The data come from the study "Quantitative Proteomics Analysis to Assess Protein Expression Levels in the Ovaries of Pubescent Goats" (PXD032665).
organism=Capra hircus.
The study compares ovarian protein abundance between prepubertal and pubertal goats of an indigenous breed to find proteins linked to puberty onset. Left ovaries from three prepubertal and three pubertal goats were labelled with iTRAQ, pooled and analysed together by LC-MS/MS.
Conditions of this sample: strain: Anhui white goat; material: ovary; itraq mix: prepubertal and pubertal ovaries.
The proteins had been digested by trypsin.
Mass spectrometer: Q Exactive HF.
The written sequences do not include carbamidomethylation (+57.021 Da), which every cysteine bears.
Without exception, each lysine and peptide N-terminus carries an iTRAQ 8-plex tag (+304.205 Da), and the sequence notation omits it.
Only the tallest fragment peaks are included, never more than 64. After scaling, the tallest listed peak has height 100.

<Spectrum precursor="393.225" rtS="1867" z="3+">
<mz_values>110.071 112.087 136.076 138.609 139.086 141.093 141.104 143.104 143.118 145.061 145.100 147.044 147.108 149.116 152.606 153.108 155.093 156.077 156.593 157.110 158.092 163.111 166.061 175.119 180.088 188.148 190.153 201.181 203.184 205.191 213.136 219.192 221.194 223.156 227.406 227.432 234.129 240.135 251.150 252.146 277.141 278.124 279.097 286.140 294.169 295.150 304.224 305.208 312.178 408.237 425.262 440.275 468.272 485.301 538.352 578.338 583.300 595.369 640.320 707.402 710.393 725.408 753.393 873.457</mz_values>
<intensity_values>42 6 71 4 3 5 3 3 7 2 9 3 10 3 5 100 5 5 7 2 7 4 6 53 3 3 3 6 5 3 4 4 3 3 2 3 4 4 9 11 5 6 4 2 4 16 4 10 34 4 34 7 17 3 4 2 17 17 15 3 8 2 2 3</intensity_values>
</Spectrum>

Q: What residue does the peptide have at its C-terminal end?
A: It is arginine (R).

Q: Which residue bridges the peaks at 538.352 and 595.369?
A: The residue mass of glycine (G) is 57.021, which matches the gap of 57.017.

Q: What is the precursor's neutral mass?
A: A neutral mass of 1176.653 Da follows from (m/z − 1.00728) × 3.

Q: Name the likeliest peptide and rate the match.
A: YN[+0.9840]GLIHR (confident, 99%)

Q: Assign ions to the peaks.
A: 110.071 is imm H, 112.087 is imm R-NH3, 136.076 is imm Y, 156.593 is y2²⁺, 157.110 is y1-H2O, 158.092 is y1-NH3, 175.119 is y1, 213.136 is y3²⁺, 223.156 is int IH-CO, 251.150 is int IH, 286.140 is int N[+0.9840]GL, 294.169 is y2-H2O, 295.150 is y2-NH3, 312.178 is y2, 408.237 is y3-NH3, 425.262 is y3, 440.275 is a1, 468.272 is b1, 538.352 is y4, 578.338 is y5-NH3, 583.300 is b2, 595.369 is y5, 640.320 is b3, 710.393 is y6

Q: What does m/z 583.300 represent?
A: The ion observed at m/z 583.300 is b2. It represents the first 2 residues (YN), charge 1+.

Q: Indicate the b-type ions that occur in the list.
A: b1, b2 and b3.

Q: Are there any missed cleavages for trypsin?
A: No missed cleavages.